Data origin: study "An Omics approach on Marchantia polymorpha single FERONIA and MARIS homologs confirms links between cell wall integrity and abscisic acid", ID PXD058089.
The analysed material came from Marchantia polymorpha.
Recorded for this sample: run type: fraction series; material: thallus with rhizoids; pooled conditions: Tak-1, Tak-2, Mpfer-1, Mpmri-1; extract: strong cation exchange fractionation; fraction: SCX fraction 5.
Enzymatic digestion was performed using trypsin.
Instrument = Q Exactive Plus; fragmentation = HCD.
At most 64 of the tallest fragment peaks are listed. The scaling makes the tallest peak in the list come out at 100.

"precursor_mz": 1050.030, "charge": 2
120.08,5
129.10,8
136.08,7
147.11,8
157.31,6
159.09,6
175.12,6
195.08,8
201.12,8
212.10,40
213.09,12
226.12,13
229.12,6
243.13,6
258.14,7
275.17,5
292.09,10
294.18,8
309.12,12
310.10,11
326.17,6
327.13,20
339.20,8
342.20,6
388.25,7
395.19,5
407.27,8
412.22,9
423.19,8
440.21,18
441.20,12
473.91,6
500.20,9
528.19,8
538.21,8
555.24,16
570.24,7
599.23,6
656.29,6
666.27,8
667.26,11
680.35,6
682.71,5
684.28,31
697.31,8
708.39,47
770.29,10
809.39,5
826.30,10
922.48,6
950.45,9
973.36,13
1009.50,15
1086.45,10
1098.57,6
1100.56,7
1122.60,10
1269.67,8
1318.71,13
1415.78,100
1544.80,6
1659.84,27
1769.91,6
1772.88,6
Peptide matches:
1. NPDIDEPPVLSLEEYLQK | 99%
Calculated mass: 2098.0470 Da
Explained intensity: 73%
Backbone bonds with an ion: 14 of 17
Residues whose order the peaks leave open: N1-P2, P8-V9, E14-Y15
Ions assigned:
129.10: y1-H2O
136.08: imm. Y
147.11: y1
195.08: b2-NH3
201.12: int LS
212.10: b2
213.09: int PD
229.12: int DI
243.13: int LE
258.14: y2-NH3
275.17: y2
294.18: int PPV
309.12: b3-H2O
310.10: b3-NH3
326.17: int PDI
327.13: b3
388.25: y3
407.27: int PPVL
423.19: b4-NH3
440.21: b4
441.20: int PDID
538.21: b5-NH3
555.24: b5
570.24: int PDIDE
656.29: a6
666.27: b6-H2O
667.26: b6-NH3
680.35: y5
684.28: b6
708.39: y12++
809.39: y6
922.48: y7
1009.50: y8
1122.60: y9
1318.71: y11
1415.78: y12
1544.80: y13
1659.84: y14